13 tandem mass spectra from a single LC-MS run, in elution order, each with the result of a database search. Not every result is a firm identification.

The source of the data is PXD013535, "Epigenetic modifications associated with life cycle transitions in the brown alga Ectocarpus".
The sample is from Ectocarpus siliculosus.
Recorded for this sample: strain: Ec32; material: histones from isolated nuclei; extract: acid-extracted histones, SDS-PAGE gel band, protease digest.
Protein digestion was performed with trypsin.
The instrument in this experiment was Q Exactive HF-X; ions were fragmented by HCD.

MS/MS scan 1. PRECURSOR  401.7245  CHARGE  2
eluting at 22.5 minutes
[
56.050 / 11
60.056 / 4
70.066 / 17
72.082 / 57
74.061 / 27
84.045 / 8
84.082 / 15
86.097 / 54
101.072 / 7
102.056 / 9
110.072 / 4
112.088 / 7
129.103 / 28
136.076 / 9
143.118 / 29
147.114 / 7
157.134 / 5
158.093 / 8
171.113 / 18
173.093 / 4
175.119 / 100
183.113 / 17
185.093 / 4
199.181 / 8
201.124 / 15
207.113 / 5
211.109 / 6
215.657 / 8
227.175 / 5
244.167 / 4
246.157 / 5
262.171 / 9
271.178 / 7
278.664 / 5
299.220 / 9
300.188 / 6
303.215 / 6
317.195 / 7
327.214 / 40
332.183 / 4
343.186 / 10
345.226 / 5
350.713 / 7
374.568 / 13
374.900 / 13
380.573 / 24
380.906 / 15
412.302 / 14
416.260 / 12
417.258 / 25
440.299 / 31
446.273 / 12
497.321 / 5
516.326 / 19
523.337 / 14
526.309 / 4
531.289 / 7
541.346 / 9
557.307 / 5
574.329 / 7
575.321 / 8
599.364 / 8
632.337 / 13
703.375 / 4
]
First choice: VATDVAAR
Match confidence: 99%
Calculated monoisotopic mass: 801.4345 Da
Peptide ends: one end was not made by the enzyme
Order taken from the database: none
Peak assignments:
y1 175.119
y2 246.157
y3 317.195
y4 416.260
y5 531.289
y6 632.337
y7 703.375
b2 171.113
y1-NH3 158.093
y7-H2O++ 343.186
a2 143.118
a3 244.167
V immonium 72.082
T immonium 74.061
R-NH3 immonium 112.088

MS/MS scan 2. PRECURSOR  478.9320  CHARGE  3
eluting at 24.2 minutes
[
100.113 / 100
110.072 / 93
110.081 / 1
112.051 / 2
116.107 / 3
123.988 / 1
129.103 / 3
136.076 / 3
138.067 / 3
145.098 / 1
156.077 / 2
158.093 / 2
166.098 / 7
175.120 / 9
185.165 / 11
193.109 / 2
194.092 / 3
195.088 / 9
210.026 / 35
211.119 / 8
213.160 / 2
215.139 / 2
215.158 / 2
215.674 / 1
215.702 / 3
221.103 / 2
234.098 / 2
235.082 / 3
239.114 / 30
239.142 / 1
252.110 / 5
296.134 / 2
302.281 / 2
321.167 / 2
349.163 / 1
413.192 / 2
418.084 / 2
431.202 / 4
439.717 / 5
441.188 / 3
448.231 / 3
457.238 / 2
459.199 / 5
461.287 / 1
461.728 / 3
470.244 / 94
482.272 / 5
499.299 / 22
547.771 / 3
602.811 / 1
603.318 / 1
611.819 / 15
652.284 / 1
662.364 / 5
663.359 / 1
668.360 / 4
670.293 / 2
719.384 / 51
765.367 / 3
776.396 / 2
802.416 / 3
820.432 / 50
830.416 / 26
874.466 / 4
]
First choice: VIGGPHGDAGLTGRK
Match confidence: 25%
Peak assignments:
y4 461.287
y9 874.466
y13++ 611.819
y14++ 668.360
b2 213.160
y1-H2O 129.103
y13-H2O++ 602.811
a2 185.165
H immonium 110.072
y13-H2O++ M+1 603.318

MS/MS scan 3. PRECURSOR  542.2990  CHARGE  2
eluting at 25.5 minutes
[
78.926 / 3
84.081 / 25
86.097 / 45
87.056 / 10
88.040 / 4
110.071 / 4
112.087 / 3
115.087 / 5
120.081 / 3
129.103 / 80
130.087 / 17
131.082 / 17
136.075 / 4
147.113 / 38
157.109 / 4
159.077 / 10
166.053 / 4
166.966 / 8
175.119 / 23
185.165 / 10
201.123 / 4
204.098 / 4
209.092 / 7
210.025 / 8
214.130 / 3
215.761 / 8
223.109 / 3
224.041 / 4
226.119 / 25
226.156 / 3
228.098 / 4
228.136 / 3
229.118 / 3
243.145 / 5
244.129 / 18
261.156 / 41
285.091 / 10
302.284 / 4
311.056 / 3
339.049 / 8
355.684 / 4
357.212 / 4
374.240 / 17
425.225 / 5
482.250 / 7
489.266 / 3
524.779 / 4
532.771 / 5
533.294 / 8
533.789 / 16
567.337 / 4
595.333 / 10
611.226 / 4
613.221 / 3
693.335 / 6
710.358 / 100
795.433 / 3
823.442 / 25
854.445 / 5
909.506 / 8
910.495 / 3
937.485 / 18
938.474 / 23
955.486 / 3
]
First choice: RGPNGLDINK
Match confidence: 99%
Calculated monoisotopic mass: 1082.5833 Da
Protein: Photosystem II CP43 reaction center protein (psbC, D1J6Z5)
Protein's organism: Ectocarpus siliculosus
Peptide ends: one end was not made by the enzyme
Order taken from the database: R1-G2, P3-N4
Peak assignments:
y1 147.113
y2 261.156
y3 374.240
y4 489.266
b2 214.130
b4 425.225
b5 482.250
b6 595.333
b7 710.358
b7++ 355.684
b8 823.442
b9 937.485
y1-H2O 129.103
y1-NH3 130.087
y2-H2O 243.145
y2-NH3 244.129
y3-NH3 357.212
b7-NH3 693.335
a6 567.337
precursor-H2O++ 533.294
precursor-NH3++ 533.789
internal LD-CO 201.123
internal IN 228.136
internal LD 229.118
K-NH3 immonium 84.081
L/I immonium 86.097
N immonium 87.056
D immonium 88.040
R-NH3 immonium 112.087

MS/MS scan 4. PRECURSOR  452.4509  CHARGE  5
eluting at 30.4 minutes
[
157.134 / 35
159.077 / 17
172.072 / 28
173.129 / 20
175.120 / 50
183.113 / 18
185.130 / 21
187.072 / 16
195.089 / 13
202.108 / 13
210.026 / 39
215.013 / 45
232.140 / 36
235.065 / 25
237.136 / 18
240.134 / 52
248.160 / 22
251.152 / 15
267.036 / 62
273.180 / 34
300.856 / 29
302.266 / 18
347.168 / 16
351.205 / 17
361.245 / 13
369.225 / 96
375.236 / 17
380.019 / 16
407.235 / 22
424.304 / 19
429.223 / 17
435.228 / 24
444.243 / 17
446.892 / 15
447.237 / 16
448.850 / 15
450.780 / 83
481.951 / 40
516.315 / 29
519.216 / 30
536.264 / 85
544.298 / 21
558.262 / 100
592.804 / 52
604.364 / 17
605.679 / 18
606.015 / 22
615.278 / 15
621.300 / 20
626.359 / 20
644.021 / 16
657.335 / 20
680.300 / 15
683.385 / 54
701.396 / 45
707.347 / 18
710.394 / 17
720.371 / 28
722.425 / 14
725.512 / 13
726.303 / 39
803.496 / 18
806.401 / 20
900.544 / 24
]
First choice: EKAN(+0.98)GNTVHVGIHPSKVQITK
Match confidence: 75%
Other candidates: EKANGN(+0.98)TVHVGIHPSKVQITK - 20%
Protein: 50S ribosomal protein L24, chloroplastic (Esi_0091_0005, D7G8N0)
Protein's organism: Ectocarpus siliculosus
Peak assignments, assuming the first:
y2 248.160
y3 361.245
y7 803.496
y8 900.544
y8++ 450.780
y8+++ 300.856
y11++ 604.364
y13++ 722.425
y13+++ 481.951
y17+++ 605.679
y18+++ 644.021
y20+++ 710.394
b6 615.278
b2-H2O 240.134
precursor-H2O^5 448.850
y17+++ M+1 606.015

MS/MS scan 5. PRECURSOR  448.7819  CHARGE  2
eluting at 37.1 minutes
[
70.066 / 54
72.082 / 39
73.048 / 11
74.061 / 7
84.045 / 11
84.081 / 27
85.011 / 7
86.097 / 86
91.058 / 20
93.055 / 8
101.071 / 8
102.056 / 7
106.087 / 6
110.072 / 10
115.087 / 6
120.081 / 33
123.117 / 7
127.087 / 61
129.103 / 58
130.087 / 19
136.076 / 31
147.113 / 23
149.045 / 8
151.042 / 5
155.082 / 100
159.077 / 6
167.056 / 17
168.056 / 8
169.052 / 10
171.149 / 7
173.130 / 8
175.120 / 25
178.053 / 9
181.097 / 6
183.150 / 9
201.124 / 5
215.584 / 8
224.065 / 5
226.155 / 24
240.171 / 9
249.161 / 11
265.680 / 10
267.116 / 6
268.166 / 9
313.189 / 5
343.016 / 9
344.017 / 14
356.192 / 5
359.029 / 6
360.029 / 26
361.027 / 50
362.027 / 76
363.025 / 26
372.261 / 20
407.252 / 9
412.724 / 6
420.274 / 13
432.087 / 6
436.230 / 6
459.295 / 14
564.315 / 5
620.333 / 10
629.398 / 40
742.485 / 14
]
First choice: GPLGLSPKK
Match confidence: 99%
Calculated monoisotopic mass: 895.5491 Da
Protein: 60S ribosomal protein L12 (Esi_0194_0014, D7FPM0)
Protein's organism: Ectocarpus siliculosus
Peptide ends: one end was not made by the enzyme
Order taken from the database: G4-L5, P7-K8
Peak assignments:
y1 147.113
y3 372.261
y4 459.295
y6 629.398
y7 742.485
y8++ 420.274
b2 155.082
b3 268.166
y1-H2O 129.103
y1-NH3 130.087
a2 127.087
a3 240.171
internal SPK 313.189
P immonium 70.066
K-NH3 immonium 84.081
L/I immonium 86.097

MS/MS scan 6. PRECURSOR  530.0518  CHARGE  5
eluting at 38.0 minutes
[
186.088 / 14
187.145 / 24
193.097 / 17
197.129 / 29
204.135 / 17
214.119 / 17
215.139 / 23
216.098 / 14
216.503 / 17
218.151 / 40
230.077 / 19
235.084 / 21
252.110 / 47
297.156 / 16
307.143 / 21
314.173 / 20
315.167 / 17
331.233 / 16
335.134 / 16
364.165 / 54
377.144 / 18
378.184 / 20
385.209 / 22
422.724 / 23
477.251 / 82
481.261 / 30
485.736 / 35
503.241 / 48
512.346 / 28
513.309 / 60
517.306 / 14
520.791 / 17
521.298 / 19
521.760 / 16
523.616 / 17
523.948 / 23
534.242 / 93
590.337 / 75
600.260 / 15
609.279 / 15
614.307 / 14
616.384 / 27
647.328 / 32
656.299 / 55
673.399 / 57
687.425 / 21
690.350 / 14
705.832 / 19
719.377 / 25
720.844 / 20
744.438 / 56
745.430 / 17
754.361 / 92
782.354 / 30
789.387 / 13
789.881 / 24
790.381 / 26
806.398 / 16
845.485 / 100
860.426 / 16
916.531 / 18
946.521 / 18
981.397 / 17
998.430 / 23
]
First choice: NHPGQISNGYAPVLDC(+57.02)HTAHVAC(+57.02)K
Match confidence: 90%
Calculated monoisotopic mass: 2645.2227 Da
Protein: Elongation factor 1-alpha (EEF1A2, D7FZS6)
Protein's organism: Ectocarpus siliculosus
Peptide ends: one end was not made by the enzyme
Order taken from the database: N1-H2, P3-Q5, S7-Y10, L14-A19, C23-K24
Peak assignments:
y2 307.143
y3 378.184
y4 477.251
y5 614.307
y11++ 656.299
y12++ 705.832
y13++ 754.361
y13+++ 503.241
y14++ 789.881
b2 252.110
b5 534.242
b6 647.328
b2-NH3 235.084
b6-H2O++ 315.167
internal NGY 335.134
y14++ M+1 790.381

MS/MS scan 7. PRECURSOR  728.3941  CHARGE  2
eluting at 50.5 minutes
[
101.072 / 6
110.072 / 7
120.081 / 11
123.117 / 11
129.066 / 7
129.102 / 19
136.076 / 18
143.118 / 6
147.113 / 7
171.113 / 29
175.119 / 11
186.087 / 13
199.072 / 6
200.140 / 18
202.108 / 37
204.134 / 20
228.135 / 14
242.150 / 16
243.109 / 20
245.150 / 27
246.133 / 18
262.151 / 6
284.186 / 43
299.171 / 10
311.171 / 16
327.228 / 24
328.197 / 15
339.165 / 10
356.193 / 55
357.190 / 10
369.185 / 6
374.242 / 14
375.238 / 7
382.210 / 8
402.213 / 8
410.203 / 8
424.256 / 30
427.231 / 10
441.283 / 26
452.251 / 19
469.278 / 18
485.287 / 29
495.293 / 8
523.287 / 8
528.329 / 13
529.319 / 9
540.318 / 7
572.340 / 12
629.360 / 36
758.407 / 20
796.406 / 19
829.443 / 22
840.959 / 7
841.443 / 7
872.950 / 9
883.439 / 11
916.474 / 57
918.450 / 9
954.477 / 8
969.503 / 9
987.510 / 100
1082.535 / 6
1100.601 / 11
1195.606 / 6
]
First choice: LGANIASAQ(+0.98)GPTGLGK
Match confidence: 99%
Calculated monoisotopic mass: 1454.7729 Da
Protein: Photosystem II CP43 reaction center protein (psbC, D1J6Z5)
Protein's organism: Ectocarpus siliculosus
Order taken from the database: L1-G2, P11-T12, G13-L14
Peak assignments:
y1 147.113
y2 204.134
y4 374.242
y6 572.340
y7 629.360
y8 758.407
y9 829.443
y10 916.474
y11 987.510
y12 1100.601
b2 171.113
b3 242.150
b4 356.193
b5 469.278
b6 540.318
y1-H2O 129.102
y11-H2O 969.503
b4-NH3 339.165
b5-NH3 452.251
b6-NH3 523.287
a2 143.118
a4 328.197
a5 441.283
internal GA-CO 101.072
internal GA 129.066
internal AN 186.087
internal NI-CO 200.140
internal NI 228.135
internal GAN 243.109
internal ANI 299.171

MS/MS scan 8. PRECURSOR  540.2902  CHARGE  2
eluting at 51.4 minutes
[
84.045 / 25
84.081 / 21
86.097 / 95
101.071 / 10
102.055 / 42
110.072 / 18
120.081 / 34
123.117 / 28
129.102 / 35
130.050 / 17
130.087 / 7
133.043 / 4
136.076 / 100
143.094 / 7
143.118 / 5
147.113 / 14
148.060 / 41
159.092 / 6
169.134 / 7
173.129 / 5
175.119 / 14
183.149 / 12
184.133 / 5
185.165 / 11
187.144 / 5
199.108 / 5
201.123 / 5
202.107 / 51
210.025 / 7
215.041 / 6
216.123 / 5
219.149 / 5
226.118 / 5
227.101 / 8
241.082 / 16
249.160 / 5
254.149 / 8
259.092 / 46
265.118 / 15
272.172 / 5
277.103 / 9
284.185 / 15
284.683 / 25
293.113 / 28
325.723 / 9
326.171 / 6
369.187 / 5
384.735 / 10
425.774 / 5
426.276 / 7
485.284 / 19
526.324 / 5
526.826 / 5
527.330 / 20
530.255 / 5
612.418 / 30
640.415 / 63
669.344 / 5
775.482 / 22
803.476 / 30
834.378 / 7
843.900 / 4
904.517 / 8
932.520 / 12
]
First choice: RISGLIYEE
Match confidence: 95%
Calculated monoisotopic mass: 1078.5659 Da
Peptide ends: one end was not made by the enzyme
Order taken from the database: R1-L5
Peak assignments:
y1 148.060
y2 277.103
b5 527.330
b6 640.415
b7 803.476
b8 932.520
y1-H2O 130.050
y2-H2O 259.092
a6 612.418
a7 775.482
E-H2O immonium 84.045
L/I immonium 86.097
E immonium 102.055
Y immonium 136.076

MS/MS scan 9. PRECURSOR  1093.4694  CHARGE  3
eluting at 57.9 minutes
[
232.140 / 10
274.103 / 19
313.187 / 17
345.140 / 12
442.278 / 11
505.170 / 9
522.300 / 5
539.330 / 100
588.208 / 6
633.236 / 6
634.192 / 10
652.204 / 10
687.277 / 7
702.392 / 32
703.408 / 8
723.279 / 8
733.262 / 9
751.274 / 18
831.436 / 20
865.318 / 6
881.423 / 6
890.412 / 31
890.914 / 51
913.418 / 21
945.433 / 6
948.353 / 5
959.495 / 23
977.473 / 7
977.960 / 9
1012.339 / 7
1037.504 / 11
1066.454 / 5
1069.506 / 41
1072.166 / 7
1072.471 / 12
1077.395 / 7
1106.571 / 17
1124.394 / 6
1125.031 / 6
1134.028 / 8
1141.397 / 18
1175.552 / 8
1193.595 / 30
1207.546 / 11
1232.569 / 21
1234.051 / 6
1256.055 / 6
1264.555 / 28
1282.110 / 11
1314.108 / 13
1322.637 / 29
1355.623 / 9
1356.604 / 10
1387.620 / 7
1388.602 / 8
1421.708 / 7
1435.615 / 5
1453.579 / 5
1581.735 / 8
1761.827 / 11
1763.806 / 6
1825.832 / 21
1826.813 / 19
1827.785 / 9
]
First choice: TGDAC(+57.02)M(+31.99)VNMEPSKPM(+15.99)C(+57.02)VESFQEYPPLGR
Match confidence: 45%
Other candidates: TGDAC(+57.02)MVNM(+31.99)EPSKPM(+15.99)C(+57.02)VESFQEYPPLGR - 40%
Protein: Elongation factor 1-alpha (EEF1A2, D7FZS6)
Protein's organism: Ectocarpus siliculosus
Peak assignments, assuming the first:
y2 232.140
y4 442.278
y5 539.330
y6 702.392
y7 831.436
y8 959.495
y9 1106.571
y10 1193.595
y11 1322.637
y12 1421.708
y13 1581.735
y15 1825.832
y15++ 913.418
y16++ 977.473
y18++ 1069.506
y19++ 1134.028
y23++ 1387.620
b3 274.103
b4 345.140
b5 505.170
b10 1141.397
b13 1453.579
y5-NH3 522.300
y15-CH4SO 1761.827
y15-CH4SO++ 881.423
y18-CH4SO++ 1037.504
y19-H2O++ 1125.031
y23-CH4SO++ 1355.623
internal PSK 313.187
internal PM(+15.99)C(+57.02)VE 633.236

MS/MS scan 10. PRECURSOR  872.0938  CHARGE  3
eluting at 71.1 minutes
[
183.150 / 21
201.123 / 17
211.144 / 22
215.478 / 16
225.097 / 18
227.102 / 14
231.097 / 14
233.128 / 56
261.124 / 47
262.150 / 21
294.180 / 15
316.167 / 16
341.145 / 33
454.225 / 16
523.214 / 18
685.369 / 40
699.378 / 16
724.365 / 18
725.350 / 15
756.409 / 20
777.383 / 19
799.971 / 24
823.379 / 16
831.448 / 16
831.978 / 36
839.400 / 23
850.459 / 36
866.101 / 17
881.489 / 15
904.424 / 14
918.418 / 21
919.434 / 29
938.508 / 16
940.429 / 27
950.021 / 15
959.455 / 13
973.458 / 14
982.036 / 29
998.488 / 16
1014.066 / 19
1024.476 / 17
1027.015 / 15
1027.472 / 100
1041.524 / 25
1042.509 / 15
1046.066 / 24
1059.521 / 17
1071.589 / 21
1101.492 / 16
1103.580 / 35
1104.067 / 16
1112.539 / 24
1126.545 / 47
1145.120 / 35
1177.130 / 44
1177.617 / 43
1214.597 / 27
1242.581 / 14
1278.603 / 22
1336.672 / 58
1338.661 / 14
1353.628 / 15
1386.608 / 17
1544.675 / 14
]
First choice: GPM(+15.99)KGVIGYTEEPLVSTDFISDSR
Match confidence: 90%
Calculated monoisotopic mass: 2613.2632 Da
Protein: Glyceraldehyde-3-phosphate dehydrogenase (GAP, D7FSU9)
Protein's organism: Ectocarpus siliculosus
Peptide ends: one end was not made by the enzyme
Order taken from the database: G1-I7, Y9-E12, P13-L14, F19-D22, S23-R24
Peak assignments:
y2 262.150
y6 724.365
y7 839.400
y8 940.429
y9 1027.472
y10 1126.545
y12 1336.672
b7 699.378
b8 756.409
b12 1278.603
precursor-H2O+++ 866.101

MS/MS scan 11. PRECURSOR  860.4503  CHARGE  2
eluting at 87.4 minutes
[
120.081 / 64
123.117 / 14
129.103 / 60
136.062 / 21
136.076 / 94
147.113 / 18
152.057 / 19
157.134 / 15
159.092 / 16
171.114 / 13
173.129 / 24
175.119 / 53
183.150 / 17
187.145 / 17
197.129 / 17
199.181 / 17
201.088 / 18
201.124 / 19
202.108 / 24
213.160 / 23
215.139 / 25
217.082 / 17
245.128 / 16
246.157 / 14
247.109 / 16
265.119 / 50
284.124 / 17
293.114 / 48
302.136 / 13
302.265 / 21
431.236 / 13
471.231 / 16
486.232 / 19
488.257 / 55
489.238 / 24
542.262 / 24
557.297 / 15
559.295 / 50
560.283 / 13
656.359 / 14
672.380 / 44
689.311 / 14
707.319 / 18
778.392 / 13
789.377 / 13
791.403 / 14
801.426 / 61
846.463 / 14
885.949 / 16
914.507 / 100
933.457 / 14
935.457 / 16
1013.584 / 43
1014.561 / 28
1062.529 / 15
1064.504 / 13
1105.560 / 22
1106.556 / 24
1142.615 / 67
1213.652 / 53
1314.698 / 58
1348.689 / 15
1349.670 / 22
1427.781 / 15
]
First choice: EYLTAEVLELAGNAAR
Match confidence: 99%
Calculated monoisotopic mass: 1718.8839 Da
Peptide ends: one end was not made by the enzyme
Order taken from the database: E1-Y2, N13-A14
Peak assignments:
y1 175.119
y2 246.157
y4 431.236
y5 488.257
y6 559.295
y7 672.380
y8 801.426
y9 914.507
y10 1013.584
y11 1142.615
y12 1213.652
y13 1314.698
y14 1427.781
b2 293.114
b6 707.319
y5-NH3 471.231
y6-NH3 542.262
b4-H2O 489.238
b6-H2O 689.311
a2 265.119
internal LT-CO 187.145
internal LT-H2O 197.129
internal AE 201.088
internal VL 213.160
internal LT 215.139
internal TAE-H2O 284.124
internal TAE 302.136
Y immonium 136.076

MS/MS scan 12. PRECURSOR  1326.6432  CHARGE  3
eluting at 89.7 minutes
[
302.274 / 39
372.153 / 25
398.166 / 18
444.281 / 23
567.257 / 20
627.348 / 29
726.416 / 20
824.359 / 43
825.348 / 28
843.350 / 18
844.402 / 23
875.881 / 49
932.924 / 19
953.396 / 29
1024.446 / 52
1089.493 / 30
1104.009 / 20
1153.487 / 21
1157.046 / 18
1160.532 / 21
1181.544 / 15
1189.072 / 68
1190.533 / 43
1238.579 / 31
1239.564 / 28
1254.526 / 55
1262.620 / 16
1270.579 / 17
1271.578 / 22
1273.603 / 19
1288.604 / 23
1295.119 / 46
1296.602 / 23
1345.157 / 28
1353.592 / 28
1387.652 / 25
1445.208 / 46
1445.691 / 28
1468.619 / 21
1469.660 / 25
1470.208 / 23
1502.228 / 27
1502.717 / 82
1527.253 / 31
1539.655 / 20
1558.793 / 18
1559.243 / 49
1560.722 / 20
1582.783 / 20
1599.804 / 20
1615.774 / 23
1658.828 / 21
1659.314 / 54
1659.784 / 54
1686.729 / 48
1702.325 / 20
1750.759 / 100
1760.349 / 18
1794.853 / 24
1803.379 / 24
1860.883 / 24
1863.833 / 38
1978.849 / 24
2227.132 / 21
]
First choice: NAADSNSSLLDSLVLVGNKVDLPNADVTEAEQESSAM(+15.99)R as its M+2 isotope
Match confidence: 90%
Other candidates: NAADSNSSLLDSLVLVGN(+0.98)KVDLPNADVTEAEQESSAM(+15.99)R as its M+1 isotope - 5%
Calculated monoisotopic mass: 3974.9015 Da
Protein: Rab11B, RAB family GTPase (Rab11B, D7G6B4)
Protein's organism: Ectocarpus siliculosus
Order taken from the database: N1-D4, S5-N6, S8-L9, D11-L13, N18-V20, P23-N24, Q32-E33, S34-R38
Peak assignments, assuming the first:
y5 567.257
y7 824.359
y8 953.396
y9 1024.446
y10 1153.487
y11 1254.526
y12 1353.592
y13 1468.619
y14 1539.655
y16 1750.759
y16++ 875.881
y17 1863.833
y18 1978.849
y21++ 1160.532
y22++ 1189.072
y23++ 1238.579
y24++ 1295.119
y28++ 1502.228
y29++ 1558.793
y31++ 1658.828
y32++ 1702.325
b4 372.153
b13 1288.604
b14 1387.652
b16 1599.804
y11-CH4SO 1190.533
y22-CH4SO++ 1157.046
b9-NH3 843.350
b13-H2O 1270.579
b13-NH3 1271.578
b16-NH3 1582.783
internal PNAD 398.166

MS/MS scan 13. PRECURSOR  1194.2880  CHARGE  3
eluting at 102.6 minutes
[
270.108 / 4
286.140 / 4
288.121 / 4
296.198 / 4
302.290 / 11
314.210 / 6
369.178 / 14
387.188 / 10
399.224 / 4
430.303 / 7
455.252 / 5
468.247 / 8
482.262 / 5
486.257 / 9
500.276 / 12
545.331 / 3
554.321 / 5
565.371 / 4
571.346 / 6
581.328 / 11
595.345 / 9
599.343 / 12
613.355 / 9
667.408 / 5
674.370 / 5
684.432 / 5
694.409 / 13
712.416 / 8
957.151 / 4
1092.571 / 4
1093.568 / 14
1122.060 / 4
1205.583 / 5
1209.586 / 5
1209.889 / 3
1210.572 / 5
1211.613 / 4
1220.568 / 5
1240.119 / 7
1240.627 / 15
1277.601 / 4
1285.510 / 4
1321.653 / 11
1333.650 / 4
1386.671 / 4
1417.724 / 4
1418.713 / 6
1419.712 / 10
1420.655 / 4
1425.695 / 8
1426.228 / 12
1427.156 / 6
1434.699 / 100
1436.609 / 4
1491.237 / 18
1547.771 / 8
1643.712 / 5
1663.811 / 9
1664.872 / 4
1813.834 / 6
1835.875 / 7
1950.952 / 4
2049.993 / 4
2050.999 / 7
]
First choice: VGETVLLPEYGGTTLTLGDEELSLFRDEDILGK as its M+1 isotope
Match confidence: 90%
Calculated monoisotopic mass: 3578.8243 Da
Protein: Uncharacterized protein (Esi_0000_0403, D8LBE6)
Protein's organism: Ectocarpus siliculosus
Order taken from the database: V1-E3, P8-E9, G12-T14, T16-L17, G18-L24, F25-D27, I30-K33
Peak assignments:
y4 430.303
y5 545.331
y6 674.370
y9 1092.571
y16 1835.875
y18 2049.993
y22++ 1211.613
y23++ 1240.119
y24++ 1321.653
y26++ 1434.699
y27++ 1491.237
y28++ 1547.771
b3 286.140
b4 387.188
b5 486.257
b6 599.343
b7 712.416
b14 1417.724
y26-H2O++ 1425.695
b4-H2O 369.178
b5-H2O 468.247
b6-H2O 581.328
b7-H2O 694.409
a6 571.346
internal DILG 399.224
y9 M+1 1093.568
y23++ M+1 1240.627
y18 M+1 2050.999